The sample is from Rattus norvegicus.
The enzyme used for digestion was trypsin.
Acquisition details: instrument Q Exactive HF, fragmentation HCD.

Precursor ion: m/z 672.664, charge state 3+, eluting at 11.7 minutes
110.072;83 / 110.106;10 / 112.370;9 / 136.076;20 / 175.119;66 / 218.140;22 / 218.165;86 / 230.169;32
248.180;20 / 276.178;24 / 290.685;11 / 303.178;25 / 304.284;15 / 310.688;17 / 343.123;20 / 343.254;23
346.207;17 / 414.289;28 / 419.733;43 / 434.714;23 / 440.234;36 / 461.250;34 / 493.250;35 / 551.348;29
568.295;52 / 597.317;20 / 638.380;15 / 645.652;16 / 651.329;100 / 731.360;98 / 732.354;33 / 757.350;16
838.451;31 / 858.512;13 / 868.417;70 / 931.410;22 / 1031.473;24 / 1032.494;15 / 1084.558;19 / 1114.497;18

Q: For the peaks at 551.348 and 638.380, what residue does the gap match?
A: For a gap of 87.032, the match is serine (S), with residue mass 87.032.

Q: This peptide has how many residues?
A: It has 14 residues.

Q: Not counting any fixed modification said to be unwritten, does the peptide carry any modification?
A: Yes. Reportable: a TMT 6/10/11-plex tag on the N-terminus and oxidation on M7.

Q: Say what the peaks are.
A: y1 +R (175.119); y2 +Q (303.178); y3 +H (440.234); y4 +Q (568.295); y5 +Y (731.360); y6 +H (868.417); y6^2+ (434.714); y7 +Y (1031.473); b1 +[TMT6plex]-L (343.254); b2 +A (414.289); b3 +H (551.348); b3^2+ (276.178); b4 +S (638.380); b6 +AE (838.451); b6^2+ (419.733); b7^2+ +M[Oxidation] (493.250); b4-18^2+ (310.688); b5-18^2+ (346.207); b8-64 (1084.558); prec-64^3+ (651.329); immonium H (110.072); immonium Y (136.076); intact tag (230.169)

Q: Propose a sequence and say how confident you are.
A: [TMT6plex]-LAHSAEM[Oxidation]YHYQHQR
Conf.: near certain

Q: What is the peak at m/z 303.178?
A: m/z 303.178 = y2; the last 2 residues (QR), charge 1+.

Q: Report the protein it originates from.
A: Neural proliferation differentiation and control protein 1 (Npdc1, F7EWX9), residues 248 to 261.

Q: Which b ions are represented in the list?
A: b1, b2, b3, b4, b6 and b7.